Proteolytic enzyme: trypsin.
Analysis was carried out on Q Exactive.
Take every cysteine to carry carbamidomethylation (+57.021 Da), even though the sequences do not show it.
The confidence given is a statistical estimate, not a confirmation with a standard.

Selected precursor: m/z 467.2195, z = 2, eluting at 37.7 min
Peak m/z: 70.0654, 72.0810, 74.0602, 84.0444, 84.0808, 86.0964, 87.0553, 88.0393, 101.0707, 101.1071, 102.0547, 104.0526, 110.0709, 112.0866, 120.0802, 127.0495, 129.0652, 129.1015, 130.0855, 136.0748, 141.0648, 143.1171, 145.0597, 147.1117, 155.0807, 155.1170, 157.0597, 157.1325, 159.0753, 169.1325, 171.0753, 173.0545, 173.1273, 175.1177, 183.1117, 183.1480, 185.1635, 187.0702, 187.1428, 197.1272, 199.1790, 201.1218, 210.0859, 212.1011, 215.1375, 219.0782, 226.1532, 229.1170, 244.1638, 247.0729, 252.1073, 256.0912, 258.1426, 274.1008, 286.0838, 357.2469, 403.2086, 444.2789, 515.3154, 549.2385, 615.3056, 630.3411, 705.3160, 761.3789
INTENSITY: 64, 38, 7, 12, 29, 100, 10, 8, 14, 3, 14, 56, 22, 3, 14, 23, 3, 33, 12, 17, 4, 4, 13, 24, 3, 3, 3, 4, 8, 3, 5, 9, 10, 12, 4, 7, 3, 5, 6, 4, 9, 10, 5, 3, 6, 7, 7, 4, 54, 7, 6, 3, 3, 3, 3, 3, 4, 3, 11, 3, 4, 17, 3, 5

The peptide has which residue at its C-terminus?
That is lysine (K).

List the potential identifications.
GDMDASLPK [0.99]

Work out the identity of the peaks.
147.1117 [y1]; 244.1638 [y2]; 357.2469 [y3]; 444.2789 [y4]; 515.3154 [y5]; 630.3411 [y6]; 761.3789 [y7]; 173.0545 [b2]; 129.1015 [y1-H2O]; 130.0855 [y1-NH3]; 226.1532 [y2-H2O]; 286.0838 [b3-H2O]; 145.0597 [a2]; 141.0648 [int(AS-H2O)]; 159.0753 [int(AS)]; 173.1273 [int(SL-CO)]; 183.1117 [int(SL-H2O)]; 187.0702 [int(DA)]; 201.1218 [int(SL)]; 219.0782 [int(DM-CO)]; 247.0729 [int(DM)]; 256.0912 [int(DAS-H2O)]; 274.1008 [int(DAS)]; 70.0654 [P immonium]; 84.0808 [K-NH3 immonium]; 86.0964 [L/I immonium]; 88.0393 [D immonium]; 101.1071 [K immonium]; 104.0526 [M immonium]

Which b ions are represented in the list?
b2.